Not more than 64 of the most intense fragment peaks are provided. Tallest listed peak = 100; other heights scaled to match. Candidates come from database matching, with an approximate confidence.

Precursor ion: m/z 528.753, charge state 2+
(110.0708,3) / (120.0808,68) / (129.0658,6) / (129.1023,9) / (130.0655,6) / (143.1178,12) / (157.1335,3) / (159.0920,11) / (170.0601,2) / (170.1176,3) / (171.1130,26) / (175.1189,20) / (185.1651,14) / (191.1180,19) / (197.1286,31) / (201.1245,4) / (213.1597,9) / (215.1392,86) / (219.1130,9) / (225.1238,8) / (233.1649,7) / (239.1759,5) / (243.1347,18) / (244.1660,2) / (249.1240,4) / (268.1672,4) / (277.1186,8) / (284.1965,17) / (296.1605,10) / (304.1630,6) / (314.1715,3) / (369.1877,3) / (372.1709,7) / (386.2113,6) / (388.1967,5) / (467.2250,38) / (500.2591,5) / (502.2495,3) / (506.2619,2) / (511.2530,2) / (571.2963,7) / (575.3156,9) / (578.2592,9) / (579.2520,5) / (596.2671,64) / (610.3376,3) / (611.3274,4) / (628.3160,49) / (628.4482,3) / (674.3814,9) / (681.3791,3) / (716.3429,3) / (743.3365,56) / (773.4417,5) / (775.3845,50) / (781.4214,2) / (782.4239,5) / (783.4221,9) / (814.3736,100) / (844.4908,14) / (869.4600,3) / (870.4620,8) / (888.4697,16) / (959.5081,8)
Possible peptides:
  EIAFEYER (prob. 0.99)
Chemical formula: C48H69N11O16
Theoretical neutral mass: 1055.4924 Da
Explained intensity: 56%
Backbone bonds with an ion: 6 of 7
Stretches of unproven order: E1-I2
Ions assigned: 814.37 -> y6 | 215.14 -> a2 | 120.08 -> imm(F) | 596.27 -> y4 | 743.34 -> y5 | 467.23 -> y3 | 175.12 -> y1 | 191.12 -> internal AF-CO | 243.13 -> b2 | 296.16 -> b3-H2O | 578.26 -> y4-H2O | 219.11 -> internal AF | 225.12 -> b2-H2O | 277.12 -> internal FE | 372.17 -> y5++ | 304.16 -> y2 | 249.12 -> internal FE-CO | 314.17 -> b3
Probable second peptide in the scan: LVAVVGAVGSGK [z=2] - 213.16 -> b2 | 284.20 -> b3 | 575.32 -> y7 | 674.38 -> y8 | 844.49 -> y10

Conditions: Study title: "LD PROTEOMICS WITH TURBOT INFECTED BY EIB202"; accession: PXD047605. Material from Scophthalmus maximus was analysed. Sample details: material: liver lipid droplets; time: 48 hours post-injection; treatment: PBS injection (control). Digestion protease: trypsin. The mass spectrometer used was Q Exactive HF, with HCD as the fragmentation method.